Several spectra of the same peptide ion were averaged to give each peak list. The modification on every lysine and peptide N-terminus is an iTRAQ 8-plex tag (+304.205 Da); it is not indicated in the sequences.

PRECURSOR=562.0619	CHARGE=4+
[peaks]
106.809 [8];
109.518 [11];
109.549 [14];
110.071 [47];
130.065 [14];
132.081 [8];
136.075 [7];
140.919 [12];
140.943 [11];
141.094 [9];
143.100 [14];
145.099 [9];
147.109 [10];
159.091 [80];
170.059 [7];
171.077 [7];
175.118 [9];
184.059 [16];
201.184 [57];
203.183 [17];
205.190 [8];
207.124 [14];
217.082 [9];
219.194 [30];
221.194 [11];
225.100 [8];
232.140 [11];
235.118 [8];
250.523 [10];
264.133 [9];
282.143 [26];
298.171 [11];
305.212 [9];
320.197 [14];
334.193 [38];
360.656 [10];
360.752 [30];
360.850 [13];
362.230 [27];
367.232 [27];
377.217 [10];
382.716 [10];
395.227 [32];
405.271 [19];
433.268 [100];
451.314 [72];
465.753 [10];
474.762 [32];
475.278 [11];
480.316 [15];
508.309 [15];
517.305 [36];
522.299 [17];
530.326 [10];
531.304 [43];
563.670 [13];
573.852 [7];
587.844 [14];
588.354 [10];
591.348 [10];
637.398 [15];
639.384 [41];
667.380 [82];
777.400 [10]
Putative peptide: GAPHPPSLLM[+15.9949]ADTWK
Probability: 95%
Cleavages seen: 10 of 14
Order not shown by the fragments: P6-S7, M10-T13
Ion assignments: {"451.314": "y1", "637.398": "y2", "362.230": "b1", "433.268": "b2", "530.326": "b3", "667.380": "b4", "334.193": "b4^2", "382.716": "b5^2", "474.762": "b7^2", "531.304": "b8^2", "587.844": "b9^2", "465.753": "b7-H2O^2", "522.299": "b8-H2O^2", "405.271": "a2", "639.384": "a4", "207.124": "int(PH-CO)", "217.082": "int(DT)", "235.118": "int(PH)", "264.133": "int(PPS-H2O)", "282.143": "int(PPS)", "298.171": "int(PSL)", "395.227": "int(PPSL)", "508.309": "int(PPSLL)", "110.071": "imm. H", "159.091": "imm. W", "305.212": "intact tag", "588.354": "b9^2 M+1"}

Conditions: This one is from Arabidopsis thaliana. The experiment used HCD for fragmentation.